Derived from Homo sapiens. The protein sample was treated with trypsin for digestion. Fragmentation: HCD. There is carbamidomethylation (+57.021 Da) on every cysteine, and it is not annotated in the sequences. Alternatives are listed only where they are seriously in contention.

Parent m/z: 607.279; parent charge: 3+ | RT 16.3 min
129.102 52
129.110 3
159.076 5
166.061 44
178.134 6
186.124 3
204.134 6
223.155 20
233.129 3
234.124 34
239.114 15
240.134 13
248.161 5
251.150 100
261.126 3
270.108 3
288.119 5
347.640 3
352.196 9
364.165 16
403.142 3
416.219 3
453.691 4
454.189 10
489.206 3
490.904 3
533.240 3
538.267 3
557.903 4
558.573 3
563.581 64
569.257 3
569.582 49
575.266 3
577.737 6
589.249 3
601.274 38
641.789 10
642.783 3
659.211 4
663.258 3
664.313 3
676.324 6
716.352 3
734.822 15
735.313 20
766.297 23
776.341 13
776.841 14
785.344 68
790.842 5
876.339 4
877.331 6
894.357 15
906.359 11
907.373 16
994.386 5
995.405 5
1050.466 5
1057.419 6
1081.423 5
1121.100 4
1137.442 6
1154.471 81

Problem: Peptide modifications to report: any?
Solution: No modifications to list.

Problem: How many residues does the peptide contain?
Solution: Residue count: 15.

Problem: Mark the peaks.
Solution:
204.134  y2
364.165  y3
766.297  y6
894.357  y7
1057.419  y8
1154.471  y9
577.737  y9++
641.789  y10++
734.822  y12++
785.344  y13++
569.582  y14+++
251.150  b2
352.196  b3
538.267  b5
129.102  y1-H2O
186.124  y2-H2O
877.331  y7-NH3
1137.442  y9-NH3
776.341  y13-H2O++
223.155  a2
601.274  parent-H2O+++
159.076  internal TG
233.129  internal PY-CO
239.114  internal HT
261.126  internal PY
270.108  internal TGE-H2O
288.119  internal TGE
403.142  internal QCN
663.258  internal PYQCN
776.841  y13-H2O++ M+1

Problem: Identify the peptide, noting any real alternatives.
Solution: IHTGEKPYQCNQCGK
Match confidence: high, 99%